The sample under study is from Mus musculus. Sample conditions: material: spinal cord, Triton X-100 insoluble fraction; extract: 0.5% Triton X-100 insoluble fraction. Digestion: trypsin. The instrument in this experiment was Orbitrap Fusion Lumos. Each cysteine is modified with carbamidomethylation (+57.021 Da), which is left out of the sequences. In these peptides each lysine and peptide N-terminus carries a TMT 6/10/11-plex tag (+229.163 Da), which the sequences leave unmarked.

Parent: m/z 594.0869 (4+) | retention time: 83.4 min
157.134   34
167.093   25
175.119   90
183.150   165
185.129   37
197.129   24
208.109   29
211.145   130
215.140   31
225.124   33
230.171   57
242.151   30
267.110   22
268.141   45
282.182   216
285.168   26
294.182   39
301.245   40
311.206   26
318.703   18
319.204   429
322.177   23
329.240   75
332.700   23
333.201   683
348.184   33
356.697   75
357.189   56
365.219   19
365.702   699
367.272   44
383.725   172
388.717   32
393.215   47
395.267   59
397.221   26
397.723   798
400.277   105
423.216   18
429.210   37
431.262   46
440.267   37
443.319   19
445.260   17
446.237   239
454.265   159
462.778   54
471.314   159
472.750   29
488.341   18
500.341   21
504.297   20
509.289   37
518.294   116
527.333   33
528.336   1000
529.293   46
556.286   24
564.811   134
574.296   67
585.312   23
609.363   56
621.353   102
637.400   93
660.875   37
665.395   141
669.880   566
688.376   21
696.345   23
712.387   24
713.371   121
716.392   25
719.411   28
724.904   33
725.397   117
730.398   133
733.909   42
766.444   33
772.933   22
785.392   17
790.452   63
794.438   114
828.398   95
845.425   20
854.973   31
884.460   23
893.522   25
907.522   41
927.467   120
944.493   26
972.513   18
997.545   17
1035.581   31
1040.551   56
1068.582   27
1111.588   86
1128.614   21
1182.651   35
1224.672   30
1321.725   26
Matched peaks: LA-CO internal = 157.134 | y1 = 175.119 | PL-CO internal = 183.150 | LA internal = 185.129 | PL internal = 211.145 | whole tag = 230.171 | LQ internal = 242.151 | HE internal = 267.110 | PLA internal = 282.182 | QR internal = 285.168 | a1 = 301.245 | b1 = 329.240 | b5++ = 333.201 | y6-H2O++ = 356.697 | y6-NH3++ = 357.189 | y6++ = 365.702 | b6-H2O++ = 388.717 | PLAI internal = 395.267 | b6++ = 397.723 | b2 = 400.277 | y7++ = 423.216 | y4-NH3 = 429.210 | a3 = 443.319 | b7-H2O++ = 445.260 | y4 = 446.237 | b7++ = 454.265 | b3 = 471.314 | y8++ = 472.750 | a4 = 500.341 | b8-H2O++ = 509.289 | b8++ = 518.294 | b4 = 528.336 | y9++ = 529.293 | y10++ = 564.811 | y5-NH3 = 585.312 | PLAIVD internal = 609.363 | y11++ = 621.353 | a5 = 637.400 | y12-H2O++ = 660.875 | b5 = 665.395 | y12++ = 669.880 | y6-H2O = 712.387 | y6-NH3 = 713.371 | y13-H2O++ = 724.904 | y13-NH3++ = 725.397 | y6 = 730.398 | y13++ = 733.909 | a6 = 766.444 | y14++ = 790.452 | b6 = 794.438 | y7-NH3 = 828.398 | y7 = 845.425 | y15++ = 854.973 | b7 = 907.522 | y8-NH3 = 927.467 | y8 = 944.493 | b8 = 1035.581 | y9-NH3 = 1040.551 | y10-NH3 = 1111.588 | y10 = 1128.614 | y11-NH3 = 1224.672 | y12-NH3 = 1321.725
Rank 1: VAAGHELQPLAIVDQRPSSR
Estimated confidence: 0.99
PTMs: only the fixed ones
Elemental formula: C100[13C]4H174N31[15N]O31
Calculated monoisotopic mass: 2372.3127 Da
Bond coverage: 16 of 19
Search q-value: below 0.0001
Organism: Mus musculus
Observed mass: 2372.318 Da
Order not fixed by the main ion series: Q15-R16, P17-S19